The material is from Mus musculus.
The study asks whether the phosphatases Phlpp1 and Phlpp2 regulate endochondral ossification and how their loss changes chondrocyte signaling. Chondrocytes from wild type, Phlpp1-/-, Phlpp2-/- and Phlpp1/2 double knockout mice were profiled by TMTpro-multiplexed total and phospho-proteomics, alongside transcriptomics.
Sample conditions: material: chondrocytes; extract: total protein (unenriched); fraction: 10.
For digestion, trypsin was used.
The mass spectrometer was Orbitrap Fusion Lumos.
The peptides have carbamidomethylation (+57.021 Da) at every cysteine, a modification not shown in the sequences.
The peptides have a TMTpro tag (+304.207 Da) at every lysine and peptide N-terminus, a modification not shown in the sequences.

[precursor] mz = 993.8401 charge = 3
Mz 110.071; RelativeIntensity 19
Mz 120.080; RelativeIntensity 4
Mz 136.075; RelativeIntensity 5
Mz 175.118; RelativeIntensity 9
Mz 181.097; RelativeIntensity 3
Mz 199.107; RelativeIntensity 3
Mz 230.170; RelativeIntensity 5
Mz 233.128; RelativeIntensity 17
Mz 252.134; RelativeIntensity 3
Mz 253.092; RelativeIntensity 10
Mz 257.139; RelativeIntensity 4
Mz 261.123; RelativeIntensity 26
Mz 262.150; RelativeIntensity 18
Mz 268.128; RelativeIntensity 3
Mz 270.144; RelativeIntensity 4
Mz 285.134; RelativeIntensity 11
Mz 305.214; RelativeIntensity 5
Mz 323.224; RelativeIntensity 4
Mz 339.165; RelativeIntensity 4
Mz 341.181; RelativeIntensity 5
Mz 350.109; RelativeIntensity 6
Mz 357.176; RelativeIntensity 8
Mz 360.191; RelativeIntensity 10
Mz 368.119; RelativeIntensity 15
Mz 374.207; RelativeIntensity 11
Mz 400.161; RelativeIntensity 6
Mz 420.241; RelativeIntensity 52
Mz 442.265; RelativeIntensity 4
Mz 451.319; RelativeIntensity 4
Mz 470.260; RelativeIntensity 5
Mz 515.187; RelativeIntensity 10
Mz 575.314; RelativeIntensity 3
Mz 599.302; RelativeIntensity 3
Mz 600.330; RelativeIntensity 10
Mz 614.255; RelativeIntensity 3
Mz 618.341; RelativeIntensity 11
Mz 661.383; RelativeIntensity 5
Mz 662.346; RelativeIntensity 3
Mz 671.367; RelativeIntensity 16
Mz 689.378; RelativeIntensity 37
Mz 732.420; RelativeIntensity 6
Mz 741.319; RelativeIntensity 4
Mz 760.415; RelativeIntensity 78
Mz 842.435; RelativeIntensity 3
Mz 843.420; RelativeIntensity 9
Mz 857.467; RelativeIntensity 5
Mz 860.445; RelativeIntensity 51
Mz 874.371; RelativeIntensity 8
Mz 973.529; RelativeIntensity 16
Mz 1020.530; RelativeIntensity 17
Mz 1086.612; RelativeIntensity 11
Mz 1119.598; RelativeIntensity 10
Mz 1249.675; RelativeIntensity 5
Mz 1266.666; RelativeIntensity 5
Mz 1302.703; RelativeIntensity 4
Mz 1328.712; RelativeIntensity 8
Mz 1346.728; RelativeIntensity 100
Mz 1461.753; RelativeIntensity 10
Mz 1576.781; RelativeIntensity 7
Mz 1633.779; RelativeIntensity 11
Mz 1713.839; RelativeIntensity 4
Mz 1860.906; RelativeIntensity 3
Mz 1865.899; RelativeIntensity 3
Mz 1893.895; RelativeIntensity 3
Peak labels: y1 +R at 175.118, y2 +S at 262.150, y5 +ALE at 575.314, y6 +S at 662.346, y8 +PT at 860.445, y9 +I at 973.529, y10 +L at 1086.612, y11 +Y at 1249.675, y12 +P at 1346.728, y13 +D at 1461.753, y14 +D at 1576.781, y15 +H at 1713.839, y16 +F at 1860.906, b1 +D at 420.241, b3 +PT at 618.341, b4 +A at 689.378, b5 +A at 760.415, b6 +P at 857.467, b7 +Y at 1020.530, b8 +V at 1119.598, b9 +F at 1266.666, b12 +HDD at 1633.779, b14 +PY at 1893.895, y8-H2O at 842.435, y8-NH3 at 843.420, y12-H2O at 1328.712, b3-H2O at 600.330, b4-H2O at 671.367, a4 at 661.383, a5 at 732.420, a14 at 1865.899, internal PT-H2O at 181.097, internal PT at 199.107, internal PY-CO at 233.128, internal PTA-H2O at 252.134, internal HD at 253.092, internal FH-CO at 257.139, internal PY at 261.123, internal PTA at 270.144, internal FH at 285.134, internal PTAA at 341.181, internal PTSA at 357.176, internal PYV at 360.191, internal HDD at 368.119, internal PYL at 374.207, internal FHD at 400.161, internal PTSAL at 470.260, internal FHDD at 515.187, internal PTSALE at 599.302, Imm-H at 110.071, Imm-F at 120.080, Imm-Y at 136.075, cleaved tag at 305.214
Assignment: DPTAAPYVFHDDPYLIPTSALESR (confident, 99%)
Calculated mass: 2978.4986 Da | Matched intensity: 94% | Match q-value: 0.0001 | Observed mass: 2978.498 Da